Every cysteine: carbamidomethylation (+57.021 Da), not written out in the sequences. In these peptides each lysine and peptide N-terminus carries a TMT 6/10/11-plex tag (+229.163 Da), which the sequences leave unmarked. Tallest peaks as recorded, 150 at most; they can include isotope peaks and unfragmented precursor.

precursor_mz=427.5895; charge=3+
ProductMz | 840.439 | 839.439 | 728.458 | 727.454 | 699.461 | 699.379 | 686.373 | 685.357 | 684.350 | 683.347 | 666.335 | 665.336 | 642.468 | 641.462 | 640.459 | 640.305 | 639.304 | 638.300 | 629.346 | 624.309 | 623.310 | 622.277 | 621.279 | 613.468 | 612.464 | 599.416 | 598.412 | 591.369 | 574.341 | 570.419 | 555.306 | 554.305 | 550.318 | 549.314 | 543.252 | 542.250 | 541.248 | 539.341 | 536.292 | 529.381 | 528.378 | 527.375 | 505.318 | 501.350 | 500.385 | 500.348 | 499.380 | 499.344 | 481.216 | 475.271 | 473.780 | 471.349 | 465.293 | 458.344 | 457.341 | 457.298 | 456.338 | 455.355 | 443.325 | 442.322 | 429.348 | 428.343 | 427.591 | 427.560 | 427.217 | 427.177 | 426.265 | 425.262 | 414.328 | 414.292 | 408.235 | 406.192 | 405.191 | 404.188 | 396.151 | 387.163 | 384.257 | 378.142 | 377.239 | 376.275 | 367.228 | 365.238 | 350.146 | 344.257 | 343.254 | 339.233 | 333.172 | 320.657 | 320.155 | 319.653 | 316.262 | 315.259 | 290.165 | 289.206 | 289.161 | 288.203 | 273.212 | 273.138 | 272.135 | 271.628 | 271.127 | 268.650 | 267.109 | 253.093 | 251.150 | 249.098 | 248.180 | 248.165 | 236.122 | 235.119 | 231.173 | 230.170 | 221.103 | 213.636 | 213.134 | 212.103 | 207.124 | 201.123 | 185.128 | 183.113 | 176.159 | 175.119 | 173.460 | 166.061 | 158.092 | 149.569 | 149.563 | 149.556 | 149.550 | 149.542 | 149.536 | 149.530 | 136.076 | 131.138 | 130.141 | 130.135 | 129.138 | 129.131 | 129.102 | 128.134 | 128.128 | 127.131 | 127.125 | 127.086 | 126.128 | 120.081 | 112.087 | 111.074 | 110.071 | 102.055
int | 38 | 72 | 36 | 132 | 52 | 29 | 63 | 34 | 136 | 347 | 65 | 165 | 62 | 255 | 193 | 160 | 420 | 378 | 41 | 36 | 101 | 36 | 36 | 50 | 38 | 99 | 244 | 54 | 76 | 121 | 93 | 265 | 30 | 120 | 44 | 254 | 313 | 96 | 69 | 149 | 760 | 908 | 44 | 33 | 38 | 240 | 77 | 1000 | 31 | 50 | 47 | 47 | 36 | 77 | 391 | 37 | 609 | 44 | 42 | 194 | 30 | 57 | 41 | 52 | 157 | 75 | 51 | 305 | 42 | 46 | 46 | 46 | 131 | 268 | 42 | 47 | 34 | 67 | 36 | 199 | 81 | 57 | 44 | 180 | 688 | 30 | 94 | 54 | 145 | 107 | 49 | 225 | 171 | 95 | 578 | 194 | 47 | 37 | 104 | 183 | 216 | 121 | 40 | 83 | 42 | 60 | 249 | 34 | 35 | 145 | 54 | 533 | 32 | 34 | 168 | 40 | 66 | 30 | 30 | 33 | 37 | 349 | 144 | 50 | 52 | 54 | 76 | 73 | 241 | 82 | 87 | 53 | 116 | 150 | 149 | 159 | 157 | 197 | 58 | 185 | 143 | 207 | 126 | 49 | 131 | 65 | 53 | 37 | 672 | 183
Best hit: LVGVEEHLR
How sure: 0.99
Elemental formula: C54[13C]4H98N15[15N]O16; Precursor error: +1.2 ppm; Bond coverage: 8 of 8; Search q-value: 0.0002; Protein match: Cilia- and flagella-associated protein 74 (CFAP74, Q9C0B2); Residues: 551-559; Precursor neutral mass: 1279.747 Da; Stretches of unproven order: none
Peak labels: 102.06 = imm. E, 110.07 = imm. H, 111.07 = imm. H isotope, 112.09 = imm. R-17, 126.13 = reporter, 127.13 = reporter, 127.13 = reporter, 128.13 = reporter, 128.13 = reporter, 129.13 = reporter, 129.14 = reporter, 130.14 = reporter, 130.14 = reporter, 131.14 = reporter, 158.09 = y1-17, 175.12 = y1, 213.13 = y3^2, 213.64 = y3^2 isotope, 230.17 = cleaved tag, 231.17 = cleaved tag isotope, 268.65 = y4-18^2, 288.20 = y2, 315.26 = a1, 316.26 = a1 isotope, 333.17 = y5-18^2, 343.25 = b1, 344.26 = b1 isotope, 378.14 = internal EEH-18, 396.15 = internal EEH, 408.24 = y3-17, 414.33 = a2, 425.26 = y3, 426.27 = y3 isotope, 427.59 = parent^3, 442.32 = b2, 443.33 = b2 isotope, 471.35 = a3, 499.34 = b3, 500.35 = b3 isotope, 501.35 = b3 2nd isotope, 536.29 = y4-18, 554.31 = y4, 555.31 = y4 isotope, 570.42 = a4, 598.41 = b4, 599.42 = b4 isotope, 665.34 = y5-18, 666.34 = y5-18 isotope, 683.35 = y5, 684.35 = y5 isotope, 685.36 = y5 2nd isotope, 699.46 = a5, 727.45 = b5, 728.46 = b5 isotope, 839.44 = y7, 840.44 = y7 isotope
Probable co-eluting peptide: IIALPHDNR [z=3] - 289.16 = y2, 404.19 = y3, 456.34 = b2, 527.38 = b3, 541.25 = y4, 638.30 = y5, 640.46 = b4

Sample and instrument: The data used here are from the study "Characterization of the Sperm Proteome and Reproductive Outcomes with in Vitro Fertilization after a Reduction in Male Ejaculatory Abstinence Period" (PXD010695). The sample material stems from Homo sapiens. Conditions of this sample: material: sperm from semen; clinical group: normal. Digestion: trypsin. Instrument: Orbitrap Fusion, HCD.